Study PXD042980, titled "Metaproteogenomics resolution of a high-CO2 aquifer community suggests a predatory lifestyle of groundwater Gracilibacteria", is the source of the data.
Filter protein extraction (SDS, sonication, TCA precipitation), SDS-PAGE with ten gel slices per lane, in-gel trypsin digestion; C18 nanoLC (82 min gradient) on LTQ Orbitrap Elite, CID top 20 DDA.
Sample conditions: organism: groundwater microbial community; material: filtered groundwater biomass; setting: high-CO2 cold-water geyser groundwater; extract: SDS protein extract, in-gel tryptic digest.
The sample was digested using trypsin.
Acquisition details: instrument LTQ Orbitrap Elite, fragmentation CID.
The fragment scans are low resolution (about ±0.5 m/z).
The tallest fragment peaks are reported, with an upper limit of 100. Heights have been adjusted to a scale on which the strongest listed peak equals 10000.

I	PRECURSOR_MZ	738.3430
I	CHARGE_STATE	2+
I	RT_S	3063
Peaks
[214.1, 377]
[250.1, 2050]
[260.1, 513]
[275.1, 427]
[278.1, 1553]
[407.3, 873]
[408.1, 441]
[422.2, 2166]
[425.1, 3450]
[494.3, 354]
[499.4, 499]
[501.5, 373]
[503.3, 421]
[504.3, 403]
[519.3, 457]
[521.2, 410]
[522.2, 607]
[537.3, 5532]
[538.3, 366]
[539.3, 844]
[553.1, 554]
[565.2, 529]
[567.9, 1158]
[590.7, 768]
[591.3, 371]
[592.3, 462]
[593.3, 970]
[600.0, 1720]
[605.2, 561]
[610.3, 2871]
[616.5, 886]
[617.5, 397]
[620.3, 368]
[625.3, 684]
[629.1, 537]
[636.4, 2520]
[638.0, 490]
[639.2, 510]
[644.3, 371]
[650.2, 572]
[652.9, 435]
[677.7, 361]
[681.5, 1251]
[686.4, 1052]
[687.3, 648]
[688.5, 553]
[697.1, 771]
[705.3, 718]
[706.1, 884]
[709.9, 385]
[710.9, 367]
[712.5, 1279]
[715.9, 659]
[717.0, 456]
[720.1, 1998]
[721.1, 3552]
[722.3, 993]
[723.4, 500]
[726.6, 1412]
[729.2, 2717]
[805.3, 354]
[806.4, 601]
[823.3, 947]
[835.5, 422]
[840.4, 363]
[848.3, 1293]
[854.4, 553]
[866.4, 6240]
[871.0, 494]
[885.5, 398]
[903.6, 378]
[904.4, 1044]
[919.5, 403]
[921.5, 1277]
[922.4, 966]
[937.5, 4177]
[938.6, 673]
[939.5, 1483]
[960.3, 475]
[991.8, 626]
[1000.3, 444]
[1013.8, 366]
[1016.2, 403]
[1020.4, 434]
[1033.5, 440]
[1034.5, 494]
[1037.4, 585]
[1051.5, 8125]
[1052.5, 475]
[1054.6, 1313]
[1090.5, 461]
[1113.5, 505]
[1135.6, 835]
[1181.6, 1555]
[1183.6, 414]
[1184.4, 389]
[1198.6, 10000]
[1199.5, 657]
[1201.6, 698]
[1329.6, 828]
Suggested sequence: NYFNAETVDFQK (prob. 99%)
Modified residues: none; Intensity explained: 65%; Backbone bonds with an ion: 10 of 11; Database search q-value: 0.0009; Residues whose order the peaks leave open: E6-T7
Interpreted peaks: 250.1 is a2 | 260.1 is b2-H2O | 275.1 is y2 | 278.1 is b2 | 407.3 is b3-H2O | 422.2 is y3 | 425.1 is b3 | 519.3 is y4-H2O | 521.2 is b4-H2O | 522.2 is b4-NH3 | 537.3 is y4 | 538.3 is y4 M+1 | 539.3 is b4 | 592.3 is b5-H2O | 593.3 is b5-NH3 | 600.0 is y10++ | 610.3 is b5 | 636.4 is y5 | 681.5 is y11++ | 729.2 is precursor-H2O++ | 823.3 is b7-NH3 | 840.4 is b7 | 848.3 is y7-H2O | 866.4 is y7 | 919.5 is y8-H2O | 937.5 is y8 | 938.6 is y8 M+1 | 939.5 is b8 | 1033.5 is y9-H2O | 1034.5 is y9-NH3 | 1037.4 is b9-NH3 | 1051.5 is y9 | 1052.5 is y9 M+1 | 1054.6 is b9 | 1181.6 is y10-NH3 | 1183.6 is b10-H2O | 1198.6 is y10 | 1199.5 is y10 M+1 | 1201.6 is b10 | 1329.6 is b11